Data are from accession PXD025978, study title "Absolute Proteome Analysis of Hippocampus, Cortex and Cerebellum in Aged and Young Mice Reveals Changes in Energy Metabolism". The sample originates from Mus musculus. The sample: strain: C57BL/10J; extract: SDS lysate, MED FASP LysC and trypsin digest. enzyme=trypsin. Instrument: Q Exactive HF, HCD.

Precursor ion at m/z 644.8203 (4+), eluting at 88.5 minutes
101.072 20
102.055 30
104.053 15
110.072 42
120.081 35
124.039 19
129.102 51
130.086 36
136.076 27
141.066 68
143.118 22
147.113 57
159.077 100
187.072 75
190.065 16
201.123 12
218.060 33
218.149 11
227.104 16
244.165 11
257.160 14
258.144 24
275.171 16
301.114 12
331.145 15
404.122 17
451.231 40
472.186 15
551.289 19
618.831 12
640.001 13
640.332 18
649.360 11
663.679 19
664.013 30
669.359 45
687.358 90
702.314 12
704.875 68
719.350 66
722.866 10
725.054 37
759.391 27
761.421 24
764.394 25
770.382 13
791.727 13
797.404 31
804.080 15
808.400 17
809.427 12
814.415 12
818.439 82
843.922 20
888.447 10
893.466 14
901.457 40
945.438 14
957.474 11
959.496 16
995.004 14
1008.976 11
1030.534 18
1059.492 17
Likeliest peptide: GENCIAAGRLFVEDSIHDQFVQK
Confidence: confident, 99%
PTMs: none; Chemical formula: C112H174N32O36S; Error: +1.2 ppm; Bonds covered: 11 of 22; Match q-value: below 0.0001; From protein: Cytosolic 10-formyltetrahydrofolate dehydrogenase (Aldh1l1, Q8R0Y6); Protein's organism: Mus musculus; Observed mass: 2575.252 Da
Annotated peaks: imm. Q 101.072; imm. E 102.055; imm. H 110.072; imm. F 120.081; y1-H2O 129.102; y1-NH3 130.086; y1 147.113; a2 159.077; b2 187.072; int. NC-CO 190.065; int. SI 201.123; int. NC 218.060; y2-H2O 257.160; y2-NH3 258.144; y2 275.171; b3 301.114; int. NCI 331.145; b4 404.122; y7^2 451.231; y9^2 551.289; y16^3 640.001; y16^3+i 640.332; y17^3 663.679; y17^3+i 664.013; y18^3 687.358; y19^3 725.054; y20^3 759.391; y6 764.394; y21^3 797.404; y14-H2O^2 843.922; y7 901.457; y16^2 959.496; y18^2 1030.534